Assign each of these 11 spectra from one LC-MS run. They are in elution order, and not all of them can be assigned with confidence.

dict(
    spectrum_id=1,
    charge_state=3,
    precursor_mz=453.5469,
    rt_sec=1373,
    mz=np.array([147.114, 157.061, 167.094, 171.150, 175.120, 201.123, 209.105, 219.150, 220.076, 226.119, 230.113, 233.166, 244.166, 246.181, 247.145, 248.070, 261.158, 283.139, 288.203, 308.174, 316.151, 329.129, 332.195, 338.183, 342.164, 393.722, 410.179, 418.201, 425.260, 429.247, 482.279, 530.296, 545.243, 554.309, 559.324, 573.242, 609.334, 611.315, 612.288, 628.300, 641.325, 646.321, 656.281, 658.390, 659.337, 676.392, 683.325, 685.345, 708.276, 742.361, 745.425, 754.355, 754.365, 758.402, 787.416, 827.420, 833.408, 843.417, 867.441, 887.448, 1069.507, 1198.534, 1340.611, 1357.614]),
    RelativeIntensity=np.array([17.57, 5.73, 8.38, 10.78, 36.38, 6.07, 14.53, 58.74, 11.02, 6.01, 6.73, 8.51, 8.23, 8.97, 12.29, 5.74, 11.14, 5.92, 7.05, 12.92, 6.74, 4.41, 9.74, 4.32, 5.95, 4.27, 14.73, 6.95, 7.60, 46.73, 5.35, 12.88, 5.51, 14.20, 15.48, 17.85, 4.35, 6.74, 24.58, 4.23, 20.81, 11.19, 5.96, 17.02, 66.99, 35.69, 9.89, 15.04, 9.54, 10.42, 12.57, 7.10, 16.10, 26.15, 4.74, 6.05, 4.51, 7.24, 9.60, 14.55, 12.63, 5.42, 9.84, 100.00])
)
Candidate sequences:
#1 H[+57.0215]TNYTMEHIR | 0.25
#2 [+57.0215]-HTNYTMEHIR | 0.15
The doubt is over which residue is modified.
Assignments under the best match: 167.094 is a1 | 175.120 is y1 | 288.203 is y2 | 410.179 is b3 | 425.260 is y3 | 545.243 is a4 | 554.309 is y4 | 573.242 is b4 | 656.281 is b5-H2O | 685.345 is y5

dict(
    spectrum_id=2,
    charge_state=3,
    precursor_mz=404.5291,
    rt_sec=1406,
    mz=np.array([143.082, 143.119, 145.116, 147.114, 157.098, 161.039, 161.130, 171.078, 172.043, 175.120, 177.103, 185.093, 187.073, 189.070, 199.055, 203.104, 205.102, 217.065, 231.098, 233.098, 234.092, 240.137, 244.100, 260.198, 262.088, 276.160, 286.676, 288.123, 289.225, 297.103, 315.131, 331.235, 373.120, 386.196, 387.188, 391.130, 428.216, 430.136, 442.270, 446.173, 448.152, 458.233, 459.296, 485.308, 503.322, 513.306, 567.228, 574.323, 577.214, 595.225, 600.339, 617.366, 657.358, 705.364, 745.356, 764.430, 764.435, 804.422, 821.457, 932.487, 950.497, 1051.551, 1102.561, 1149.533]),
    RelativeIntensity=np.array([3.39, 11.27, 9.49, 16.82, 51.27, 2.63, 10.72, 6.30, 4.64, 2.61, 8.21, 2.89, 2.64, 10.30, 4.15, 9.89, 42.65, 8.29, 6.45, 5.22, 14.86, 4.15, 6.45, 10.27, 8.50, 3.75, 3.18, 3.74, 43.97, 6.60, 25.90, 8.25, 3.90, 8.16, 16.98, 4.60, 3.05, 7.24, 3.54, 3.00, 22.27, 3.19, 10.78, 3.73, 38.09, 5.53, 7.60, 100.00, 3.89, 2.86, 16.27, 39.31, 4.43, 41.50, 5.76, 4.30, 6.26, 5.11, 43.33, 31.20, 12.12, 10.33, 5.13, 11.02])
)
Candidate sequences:
#1 C[+57.0215]TEGFNVDK[+14.0157]K | 0.70
#2 C[+57.0215]TEGFNVDKK[+14.0157] | 0.15
The doubt is over which residue is modified.
Taxon: Homo sapiens
Assignments under the best match: 145.116 is y2^2 | 147.114 is y1 | 187.073 is internal EG | 203.104 is internal TE-CO | 231.098 is internal TE | 234.092 is a2 | 262.088 is b2 | 288.123 is internal TEG | 289.225 is y2 | 373.120 is b3-H2O | 391.130 is b3 | 448.152 is b4 | 485.308 is y4-H2O | 503.322 is y4 | 567.228 is a5 | 577.214 is b5-H2O | 595.225 is b5 | 600.339 is y5-NH3 | 617.366 is y5 | 764.430 is y6 | 821.457 is y7 | 932.487 is y8-H2O | 950.497 is y8 | 1051.551 is y9

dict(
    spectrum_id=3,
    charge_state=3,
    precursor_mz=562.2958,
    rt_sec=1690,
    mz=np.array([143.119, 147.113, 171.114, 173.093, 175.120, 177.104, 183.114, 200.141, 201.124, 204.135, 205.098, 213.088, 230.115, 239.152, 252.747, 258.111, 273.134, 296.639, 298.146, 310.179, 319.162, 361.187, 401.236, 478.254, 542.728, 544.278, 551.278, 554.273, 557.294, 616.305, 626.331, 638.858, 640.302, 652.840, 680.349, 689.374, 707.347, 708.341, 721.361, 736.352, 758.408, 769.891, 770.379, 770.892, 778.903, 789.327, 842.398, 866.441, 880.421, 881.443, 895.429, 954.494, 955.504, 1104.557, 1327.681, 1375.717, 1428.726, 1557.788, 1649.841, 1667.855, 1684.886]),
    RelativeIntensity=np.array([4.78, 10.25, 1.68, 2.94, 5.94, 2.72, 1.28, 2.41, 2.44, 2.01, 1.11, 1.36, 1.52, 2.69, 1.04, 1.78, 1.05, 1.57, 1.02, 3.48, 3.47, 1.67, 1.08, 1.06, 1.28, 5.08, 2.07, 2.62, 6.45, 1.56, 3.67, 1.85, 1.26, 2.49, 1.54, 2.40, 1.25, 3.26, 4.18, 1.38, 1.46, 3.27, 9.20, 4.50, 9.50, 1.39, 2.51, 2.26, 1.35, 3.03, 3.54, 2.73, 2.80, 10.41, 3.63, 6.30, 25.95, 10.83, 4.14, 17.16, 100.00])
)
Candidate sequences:
#1 KQTAC[+57.0215]K[+14.0157]PEIAYAYK | 0.85
Chemical formula: C76H121N19O22S
Bonds covered: 8 of 13
Taxon: Homo sapiens
Assignments: 147.113 is y1 | 239.152 is b2-H2O | 310.179 is y2 | 544.278 is y4 | 652.840 is b11^2 | 769.891 is b13^2 | 770.379 is y13-NH3^2 | 778.903 is y13^2 | 954.494 is y8 | 955.504 is y8 13C | 1327.681 is y11 | 1375.717 is b12 | 1428.726 is y12 | 1684.886 is precursor

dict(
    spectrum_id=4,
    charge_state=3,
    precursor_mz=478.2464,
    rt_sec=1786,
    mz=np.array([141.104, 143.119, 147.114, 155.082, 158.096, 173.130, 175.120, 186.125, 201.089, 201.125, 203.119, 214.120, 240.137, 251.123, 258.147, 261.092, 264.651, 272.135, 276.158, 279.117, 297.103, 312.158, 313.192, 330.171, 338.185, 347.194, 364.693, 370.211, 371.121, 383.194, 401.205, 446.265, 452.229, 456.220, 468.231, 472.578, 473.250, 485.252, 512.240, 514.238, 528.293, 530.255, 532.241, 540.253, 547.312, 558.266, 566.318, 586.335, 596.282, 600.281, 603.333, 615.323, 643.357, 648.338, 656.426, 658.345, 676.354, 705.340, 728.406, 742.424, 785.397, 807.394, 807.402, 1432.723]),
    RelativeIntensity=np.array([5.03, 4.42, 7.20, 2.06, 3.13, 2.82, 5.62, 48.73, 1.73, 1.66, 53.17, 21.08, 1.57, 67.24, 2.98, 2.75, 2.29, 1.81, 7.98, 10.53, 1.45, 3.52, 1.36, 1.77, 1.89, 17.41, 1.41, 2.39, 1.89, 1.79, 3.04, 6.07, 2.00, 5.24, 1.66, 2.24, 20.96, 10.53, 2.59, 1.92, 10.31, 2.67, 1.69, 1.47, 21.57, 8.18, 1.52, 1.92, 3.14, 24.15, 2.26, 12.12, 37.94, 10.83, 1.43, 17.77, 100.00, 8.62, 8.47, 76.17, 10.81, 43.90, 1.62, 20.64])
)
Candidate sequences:
#1 K[+14.0157]VFSGDGKDFYR | 0.90
Chemical formula: C66H97N17O19
Bonds covered: 7 of 11
Taxon: Homo sapiens
Assignments: 158.096 is y1-NH3 | 175.120 is y1 | 186.125 is b3-H2O^2 | 338.185 is y2 | 364.693 is y5^2 | 468.231 is y3-NH3 | 472.578 is precursor-NH3^3 | 485.252 is y3 | 596.282 is y10^2 | 600.281 is y4 | 648.338 is b6 | 785.397 is y6 | 1432.723 is precursor

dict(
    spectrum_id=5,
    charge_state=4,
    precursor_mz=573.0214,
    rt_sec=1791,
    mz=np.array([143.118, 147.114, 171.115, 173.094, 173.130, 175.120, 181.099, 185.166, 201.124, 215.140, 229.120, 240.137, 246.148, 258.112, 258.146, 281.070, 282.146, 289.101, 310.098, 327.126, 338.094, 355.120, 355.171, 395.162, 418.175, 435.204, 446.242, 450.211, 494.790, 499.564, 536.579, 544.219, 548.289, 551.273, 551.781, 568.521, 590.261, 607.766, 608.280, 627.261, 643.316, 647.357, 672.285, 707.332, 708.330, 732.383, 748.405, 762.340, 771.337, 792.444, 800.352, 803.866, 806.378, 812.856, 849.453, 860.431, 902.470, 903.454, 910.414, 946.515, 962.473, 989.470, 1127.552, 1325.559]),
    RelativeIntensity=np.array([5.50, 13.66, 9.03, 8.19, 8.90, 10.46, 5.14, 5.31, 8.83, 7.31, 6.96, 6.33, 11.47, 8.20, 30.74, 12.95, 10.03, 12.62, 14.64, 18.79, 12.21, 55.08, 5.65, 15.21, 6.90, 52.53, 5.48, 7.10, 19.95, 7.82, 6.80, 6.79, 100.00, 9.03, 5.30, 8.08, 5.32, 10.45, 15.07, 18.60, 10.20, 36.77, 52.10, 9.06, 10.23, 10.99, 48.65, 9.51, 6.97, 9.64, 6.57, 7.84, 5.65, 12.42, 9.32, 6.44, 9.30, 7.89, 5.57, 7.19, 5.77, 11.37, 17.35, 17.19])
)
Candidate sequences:
#1 [+57.0215]-C[+57.0215]HPGYKPTTDEPTTVIC[+57.0215]QK | 0.50
#2 C[+57.0215]H[+57.0215]PGYKPTTDEPTTVIC[+57.0215]QK | 0.25
The doubt is over which residue is modified.
Assignments under the best match: 147.114 is y1 | 173.130 is internal TV-CO | 201.124 is internal TV | 258.146 is y2-NH3 | 327.126 is a2 | 355.120 is b2 | 418.175 is y3-NH3 | 435.204 is y3 | 446.242 is internal PGYK | 548.289 is y4 | 568.521 is precursor-H2O^4 | 607.766 is b10^2 | 647.357 is y5 | 672.285 is b11^2 | 748.405 is y6 | 762.340 is b13-H2O^2 | 771.337 is b13^2 | 800.352 is b6 | 812.856 is b14-H2O^2 | 849.453 is y7 | 946.515 is y8 | 1325.559 is b11-H2O

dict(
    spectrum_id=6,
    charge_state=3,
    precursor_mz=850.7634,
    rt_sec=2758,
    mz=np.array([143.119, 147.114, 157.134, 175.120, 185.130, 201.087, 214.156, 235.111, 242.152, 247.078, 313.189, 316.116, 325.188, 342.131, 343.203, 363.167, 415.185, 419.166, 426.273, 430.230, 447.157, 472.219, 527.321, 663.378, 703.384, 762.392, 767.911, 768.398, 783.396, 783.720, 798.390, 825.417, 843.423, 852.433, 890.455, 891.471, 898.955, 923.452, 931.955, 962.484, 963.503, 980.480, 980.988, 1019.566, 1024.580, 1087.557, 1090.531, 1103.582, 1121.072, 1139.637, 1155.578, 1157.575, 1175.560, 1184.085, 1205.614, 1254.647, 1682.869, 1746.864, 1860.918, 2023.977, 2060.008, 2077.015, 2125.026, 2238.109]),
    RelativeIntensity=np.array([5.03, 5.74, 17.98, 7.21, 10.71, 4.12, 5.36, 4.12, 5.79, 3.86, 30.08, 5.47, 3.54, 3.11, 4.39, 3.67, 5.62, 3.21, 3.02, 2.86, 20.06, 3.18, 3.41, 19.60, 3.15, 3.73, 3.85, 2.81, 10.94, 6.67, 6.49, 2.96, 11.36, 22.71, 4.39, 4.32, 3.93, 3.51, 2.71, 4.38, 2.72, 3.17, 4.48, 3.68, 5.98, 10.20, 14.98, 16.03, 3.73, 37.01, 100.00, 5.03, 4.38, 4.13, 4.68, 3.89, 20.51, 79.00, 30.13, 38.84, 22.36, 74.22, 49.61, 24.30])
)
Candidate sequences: no peptide assigned

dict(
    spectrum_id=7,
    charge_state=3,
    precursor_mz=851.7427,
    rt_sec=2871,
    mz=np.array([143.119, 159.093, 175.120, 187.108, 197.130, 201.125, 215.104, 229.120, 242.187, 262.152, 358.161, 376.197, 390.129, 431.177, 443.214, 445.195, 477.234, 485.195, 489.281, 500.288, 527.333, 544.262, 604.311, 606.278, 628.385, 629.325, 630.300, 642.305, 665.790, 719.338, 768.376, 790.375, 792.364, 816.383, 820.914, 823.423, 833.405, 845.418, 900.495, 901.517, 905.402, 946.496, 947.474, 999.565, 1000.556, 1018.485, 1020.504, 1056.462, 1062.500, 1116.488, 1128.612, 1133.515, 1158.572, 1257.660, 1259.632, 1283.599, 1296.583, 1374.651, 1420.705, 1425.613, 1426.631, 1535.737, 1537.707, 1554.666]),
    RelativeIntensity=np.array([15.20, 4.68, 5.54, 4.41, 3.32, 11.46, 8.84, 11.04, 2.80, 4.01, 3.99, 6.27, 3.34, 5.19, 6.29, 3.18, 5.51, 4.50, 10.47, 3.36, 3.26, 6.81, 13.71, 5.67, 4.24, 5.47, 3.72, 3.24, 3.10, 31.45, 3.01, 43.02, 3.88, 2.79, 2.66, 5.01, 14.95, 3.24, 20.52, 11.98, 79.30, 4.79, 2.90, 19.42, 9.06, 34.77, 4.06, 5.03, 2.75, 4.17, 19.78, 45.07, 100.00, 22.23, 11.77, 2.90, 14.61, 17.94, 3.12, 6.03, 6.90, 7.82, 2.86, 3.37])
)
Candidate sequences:
#1 VK[+14.0157]VWTSGQVEEYDLDADDINSR | 0.85
Chemical formula: C110H169N29O41
Bonds covered: 17 of 21
Taxon: Homo sapiens
Assignments: 159.093 is Imm-W | 175.120 is y1 | 201.125 is internal VE-CO | 229.120 is internal VE | 242.187 is b2 | 262.152 is y2 | 358.161 is internal VEE | 376.197 is y3 | 489.281 is y4 | 500.288 is b9^2 | 527.333 is b4 | 604.311 is y5 | 628.385 is b5 | 629.325 is b11^2 | 719.338 is y6 | 768.376 is b13^2 | 790.375 is y7 | 900.495 is b8 | 905.402 is y8 | 999.565 is b9 | 1018.485 is y9 | 1116.488 is y10-NH3 | 1128.612 is b10 | 1133.515 is y10 | 1257.660 is b11 | 1296.583 is y11 | 1420.705 is b12 | 1425.613 is y12 | 1535.737 is b13 | 1554.666 is y13

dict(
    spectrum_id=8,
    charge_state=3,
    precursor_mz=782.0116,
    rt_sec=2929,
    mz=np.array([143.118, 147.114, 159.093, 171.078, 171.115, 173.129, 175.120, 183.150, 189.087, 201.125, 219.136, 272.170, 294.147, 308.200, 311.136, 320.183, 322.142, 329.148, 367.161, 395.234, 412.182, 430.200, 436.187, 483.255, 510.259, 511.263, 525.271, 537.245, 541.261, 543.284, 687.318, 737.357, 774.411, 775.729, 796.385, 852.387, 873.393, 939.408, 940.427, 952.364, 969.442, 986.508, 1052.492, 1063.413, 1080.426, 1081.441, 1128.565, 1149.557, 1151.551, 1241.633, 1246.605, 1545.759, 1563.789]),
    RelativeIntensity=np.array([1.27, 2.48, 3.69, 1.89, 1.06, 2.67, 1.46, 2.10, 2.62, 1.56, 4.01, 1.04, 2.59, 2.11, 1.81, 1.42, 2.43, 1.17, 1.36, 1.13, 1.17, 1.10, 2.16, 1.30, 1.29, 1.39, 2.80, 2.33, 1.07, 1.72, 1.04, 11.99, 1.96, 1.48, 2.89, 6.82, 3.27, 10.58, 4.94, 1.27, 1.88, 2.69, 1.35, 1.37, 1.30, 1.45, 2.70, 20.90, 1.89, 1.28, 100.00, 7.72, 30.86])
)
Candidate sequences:
#1 YTC[+57.0215]QGNSWTPPISN[+0.9840]SLTC[+57.0215]EK | 0.90
Chemical formula: C99H150N26O36S2
Bonds covered: 9 of 19
Taxon: Homo sapiens
Assignments: 147.114 is y1 | 159.093 is Imm-W | 173.129 is internal IS-CO | 201.125 is internal IS | 308.200 is internal PPI | 395.234 is internal PPIS | 436.187 is y3 | 510.259 is internal PPISN[+0.9840] | 537.245 is y4 | 737.357 is y6 | 852.387 is y7 | 939.408 is y8 | 1052.492 is y9 | 1080.426 is b9-H2O | 1149.557 is y10 | 1246.605 is y11

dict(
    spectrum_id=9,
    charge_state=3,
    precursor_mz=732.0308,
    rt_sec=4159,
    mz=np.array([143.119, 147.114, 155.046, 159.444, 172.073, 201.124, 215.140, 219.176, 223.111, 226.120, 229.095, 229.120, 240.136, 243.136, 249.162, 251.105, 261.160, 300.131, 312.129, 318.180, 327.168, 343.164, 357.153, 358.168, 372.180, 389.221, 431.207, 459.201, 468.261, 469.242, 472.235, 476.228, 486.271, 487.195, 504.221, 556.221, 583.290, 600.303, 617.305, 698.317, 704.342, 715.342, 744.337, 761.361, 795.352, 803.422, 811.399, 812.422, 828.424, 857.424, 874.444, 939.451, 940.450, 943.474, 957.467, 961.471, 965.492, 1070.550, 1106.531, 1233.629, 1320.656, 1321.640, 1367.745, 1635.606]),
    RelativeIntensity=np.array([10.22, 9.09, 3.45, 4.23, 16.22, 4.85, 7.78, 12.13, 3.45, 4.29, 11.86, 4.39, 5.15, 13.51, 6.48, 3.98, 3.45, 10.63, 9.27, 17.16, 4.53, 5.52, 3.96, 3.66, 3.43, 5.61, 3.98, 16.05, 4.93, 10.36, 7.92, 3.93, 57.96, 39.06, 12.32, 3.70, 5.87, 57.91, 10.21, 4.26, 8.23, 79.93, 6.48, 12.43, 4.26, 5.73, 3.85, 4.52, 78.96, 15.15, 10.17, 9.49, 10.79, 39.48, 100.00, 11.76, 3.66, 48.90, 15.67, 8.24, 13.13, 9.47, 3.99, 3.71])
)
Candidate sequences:
#1 [+57.0215]-GGGAGFISGLSYLELDNPAGNK | 0.60
Assignments: 147.114 is y1 | 172.073 is b2 | 201.124 is internal IS | 215.140 is internal LE-CO | 226.120 is internal PAG | 229.095 is b3 | 229.120 is internal LD | 243.136 is internal LE | 251.105 is internal SY | 261.160 is y2 | 300.131 is b4 | 318.180 is y3 | 343.164 is internal LDN | 357.153 is b5 | 358.168 is y7^2 | 389.221 is y4 | 469.242 is y5-NH3 | 476.228 is a6 | 486.271 is y5 | 504.221 is b6 | 583.290 is y6-NH3 | 600.303 is y6 | 617.305 is b7 | 698.317 is y7-NH3 | 704.342 is b8 | 715.342 is y7 | 761.361 is b9 | 811.399 is y8-NH3 | 828.424 is y8 | 874.444 is b10 | 939.451 is y9-H2O | 940.450 is y9-NH3 | 943.474 is b11-H2O | 957.467 is y9 | 961.471 is b11 | 1070.550 is y10 | 1106.531 is b12-H2O | 1233.629 is y11 | 1320.656 is y12

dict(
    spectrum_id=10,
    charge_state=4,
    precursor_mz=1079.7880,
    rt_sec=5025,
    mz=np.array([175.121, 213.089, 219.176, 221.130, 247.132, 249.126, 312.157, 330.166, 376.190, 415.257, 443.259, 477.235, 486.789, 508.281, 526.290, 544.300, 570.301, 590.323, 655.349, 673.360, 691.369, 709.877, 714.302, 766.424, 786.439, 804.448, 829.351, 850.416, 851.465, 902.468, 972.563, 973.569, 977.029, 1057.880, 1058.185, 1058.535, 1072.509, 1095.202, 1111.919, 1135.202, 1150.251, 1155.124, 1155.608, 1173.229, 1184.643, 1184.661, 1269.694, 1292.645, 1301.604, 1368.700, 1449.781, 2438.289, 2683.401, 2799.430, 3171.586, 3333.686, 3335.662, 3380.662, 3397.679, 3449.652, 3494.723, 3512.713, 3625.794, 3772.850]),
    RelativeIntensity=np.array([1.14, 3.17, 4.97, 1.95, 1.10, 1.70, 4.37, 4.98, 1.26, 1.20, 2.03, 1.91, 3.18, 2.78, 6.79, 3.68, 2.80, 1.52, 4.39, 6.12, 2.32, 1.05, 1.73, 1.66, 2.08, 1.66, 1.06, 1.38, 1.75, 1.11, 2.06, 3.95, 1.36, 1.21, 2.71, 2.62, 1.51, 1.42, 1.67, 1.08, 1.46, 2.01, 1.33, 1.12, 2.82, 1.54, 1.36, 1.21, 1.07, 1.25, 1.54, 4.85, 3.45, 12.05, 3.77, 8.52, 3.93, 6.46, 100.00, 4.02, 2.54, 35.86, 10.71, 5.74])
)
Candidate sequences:
#1 ETVLTFIDPEGSEVDM[+15.9949]VEEIDHIGIISFPDFK[+14.0157]IPSNPR | 0.30
#2 ETVLTFIDP[+15.9949]EGSEVDMVEEIDHIGIISFPDFK[+14.0157]IPSNPR | 0.05
The doubt is over which residue is modified.
Assignments under the best match: 175.121 is y1 | 213.089 is b2-H2O | 221.130 is internal TF-CO | 249.126 is internal TF | 312.157 is b3-H2O | 330.166 is b3 | 376.190 is internal FID | 415.257 is a4 | 443.259 is b4 | 477.235 is internal TFID | 486.789 is y8^2 | 526.290 is b5-H2O | 544.300 is b5 | 570.301 is y5 | 673.360 is b6-H2O | 691.369 is b6 | 709.877 is y12^2 | 766.424 is y13^2 | 786.439 is b7-H2O | 804.448 is b7 | 851.465 is y15^2 | 972.563 is y8 | 1057.880 is y28^3 | 1155.124 is y20^2 | 1184.643 is y10 | 2438.289 is y21 | 2799.430 is y24 | 3171.586 is y28 | 3333.686 is y30-CH4SO | 3380.662 is y30-NH3 | 3397.679 is y30 | 3494.723 is y31-H2O | 3512.713 is y31 | 3625.794 is y32 | 3772.850 is y33

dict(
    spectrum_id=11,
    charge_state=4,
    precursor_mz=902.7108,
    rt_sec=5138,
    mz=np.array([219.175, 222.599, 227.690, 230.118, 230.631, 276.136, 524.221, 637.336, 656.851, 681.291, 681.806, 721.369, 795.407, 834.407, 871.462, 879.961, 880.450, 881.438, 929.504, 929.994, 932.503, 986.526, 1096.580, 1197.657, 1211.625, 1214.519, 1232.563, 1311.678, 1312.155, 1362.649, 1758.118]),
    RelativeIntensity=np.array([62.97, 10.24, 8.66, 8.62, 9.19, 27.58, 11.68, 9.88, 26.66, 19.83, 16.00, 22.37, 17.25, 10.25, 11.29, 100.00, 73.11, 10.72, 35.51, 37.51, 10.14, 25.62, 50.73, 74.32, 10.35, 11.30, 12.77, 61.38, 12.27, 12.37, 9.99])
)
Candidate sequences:
#1 FQSAAIGALQEASEAYLVGLFEDTNLC[+71.0371]AIHAKR | 0.35
Assignments: 230.118 is internal SAA | 276.136 is b2 | 656.851 is y11^2 | 721.369 is y12^2 | 879.961 is y15^2 | 929.504 is y16^2 | 1197.657 is y10

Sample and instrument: Organism: Homo sapiens. The study compares the glomerular proteome of two forms of C3 glomerulopathy, dense deposit disease and C3 glomerulonephritis, to explain why deposits appear dense only in dense deposit disease. Glomeruli were laser-microdissected from kidney biopsies of patient cases and controls and analysed by label-free LC-MS/MS. Sample conditions: material: laser-microdissected glomeruli (FFPE kidney biopsy); clinical group: dense deposit disease. Protease used: trypsin.